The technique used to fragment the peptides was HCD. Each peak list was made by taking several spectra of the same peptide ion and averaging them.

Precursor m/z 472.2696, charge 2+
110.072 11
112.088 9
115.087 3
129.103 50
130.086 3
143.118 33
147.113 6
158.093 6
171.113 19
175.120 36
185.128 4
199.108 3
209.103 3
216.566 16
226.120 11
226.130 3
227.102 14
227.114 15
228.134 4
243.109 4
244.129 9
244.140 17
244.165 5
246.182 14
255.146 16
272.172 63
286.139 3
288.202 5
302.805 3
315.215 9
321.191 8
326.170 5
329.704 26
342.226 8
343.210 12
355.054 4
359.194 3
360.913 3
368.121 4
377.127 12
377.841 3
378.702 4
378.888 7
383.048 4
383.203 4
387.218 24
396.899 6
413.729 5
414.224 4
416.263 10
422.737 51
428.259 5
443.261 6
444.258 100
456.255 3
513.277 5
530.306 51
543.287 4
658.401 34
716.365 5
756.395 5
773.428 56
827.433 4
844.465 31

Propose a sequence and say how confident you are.
VADKNQLR
Est. probability: 0.99

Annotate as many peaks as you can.
112.088: immonium R-NH3
143.118: a2
158.093: y1-NH3
171.113: b2
175.120: y1
199.108: b4-NH3(2+)
243.109: int. NQ
244.129: int. DK
286.139: b3
288.202: y2
321.191: y5-NH3(2+)
329.704: y5(2+)
378.702: y6-NH3(2+)
387.218: y6(2+)
413.729: y7-H2O(2+)
414.224: y7-H2O(2+) isotope
416.263: y3
422.737: y7(2+)
513.277: y4-NH3
530.306: y4
658.401: y5
756.395: y6-NH3
773.428: y6
827.433: y7-NH3
844.465: y7